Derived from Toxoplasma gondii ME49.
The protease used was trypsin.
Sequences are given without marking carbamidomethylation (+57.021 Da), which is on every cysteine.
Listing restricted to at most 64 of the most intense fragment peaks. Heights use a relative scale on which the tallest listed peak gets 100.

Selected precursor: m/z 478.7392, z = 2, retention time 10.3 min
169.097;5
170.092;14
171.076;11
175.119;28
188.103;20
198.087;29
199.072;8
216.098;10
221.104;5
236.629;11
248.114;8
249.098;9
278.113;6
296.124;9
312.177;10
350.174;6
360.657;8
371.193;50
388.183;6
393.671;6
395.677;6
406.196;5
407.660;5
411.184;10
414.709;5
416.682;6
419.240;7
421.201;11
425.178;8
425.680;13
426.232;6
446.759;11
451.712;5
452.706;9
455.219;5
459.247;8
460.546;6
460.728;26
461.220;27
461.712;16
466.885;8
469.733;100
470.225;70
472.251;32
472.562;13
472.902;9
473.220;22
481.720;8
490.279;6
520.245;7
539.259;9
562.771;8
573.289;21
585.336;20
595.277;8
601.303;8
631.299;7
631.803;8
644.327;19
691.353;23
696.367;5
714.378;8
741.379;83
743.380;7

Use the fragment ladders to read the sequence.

The precursor at m/z 478.7392 with charge 2+ has a neutral mass of 955.464 Da.

From the C-terminus, the y series, with water plus one proton (19.018) as its origin:
y1 175.119: +156.101 = R
y2 312.177: +137.058 = H
y3 459.247: +147.070 = F
y4 573.289: +114.042 = N
y5 644.327: +71.038 = A
y6 741.379: +97.052 = P
From the final y ion to the whole peptide (MH+): 215.09 = a gap consistent with N + T, or Q + S

That gives [215.09]PANFHR; these steps do not settle the rest.

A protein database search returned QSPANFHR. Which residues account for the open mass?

QS accounts for the 215.09 gap (calc. 215.091).
Its calculated mass is 955.462 Da, and the precursor gives 955.464.

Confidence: 99%
Labelled peaks:
469.73,precursor-H2O 2+
741.38,y6
470.23,precursor-NH3 2+
371.19,y6 2+
198.09,b2-H2O
175.12,y1
573.29,y4
188.10,a2
644.33,y5
216.10,b2
312.18,y2
296.12,b3-NH3
199.07,b2-NH3
459.25,y3
406.20,y7-NH3 2+
169.10,internal PA
414.71,y7 2+